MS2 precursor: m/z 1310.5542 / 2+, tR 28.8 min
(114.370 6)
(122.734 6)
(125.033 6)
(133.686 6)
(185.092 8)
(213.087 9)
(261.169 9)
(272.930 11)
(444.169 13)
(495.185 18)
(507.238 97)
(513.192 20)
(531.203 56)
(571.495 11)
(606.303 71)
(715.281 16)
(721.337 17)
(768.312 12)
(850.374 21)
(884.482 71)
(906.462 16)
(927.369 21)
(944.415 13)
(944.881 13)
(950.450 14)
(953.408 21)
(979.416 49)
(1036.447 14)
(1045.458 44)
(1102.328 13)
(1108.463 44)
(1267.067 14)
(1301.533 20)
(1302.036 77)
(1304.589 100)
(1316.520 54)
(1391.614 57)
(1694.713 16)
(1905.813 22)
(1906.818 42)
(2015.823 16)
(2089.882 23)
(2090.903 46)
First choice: SPDSGSPSPDSGSASPVEEEDVGSSEK
Confidence: very strong
Error: -0.2 ppm; Bond coverage: 13 of 26; From protein: Tripartite motif-containing protein 16 (TRIM16, O95361); Organism: Homo sapiens
Ion assignments: 185.09 (b_2), 213.09 (internal PD), 444.17 (b_5), 507.24 (y_5), 513.19 (b_6-18), 531.20 (b_6), 606.30 (y_6), 715.28 (b_8), 721.34 (y_7), 850.37 (y_8), 927.37 (b_10), 944.42 (y_19-18^2), 944.88 (y_19-17^2), 953.41 (y_19^2), 979.42 (y_9), 1036.45 (y_21-18^2), 1045.46 (y_21^2), 1108.46 (y_10), 1301.53 (precursor-18^2), 1302.04 (precursor-17^2), 1304.59 (y_12), 1316.52 (b_15), 1391.61 (y_13), 1905.81 (y_19), 1906.82 (y_19 13C), 2089.88 (y_21), 2090.90 (y_21 13C)

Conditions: The material is from Homo sapiens. Fragmentation technique: HCD.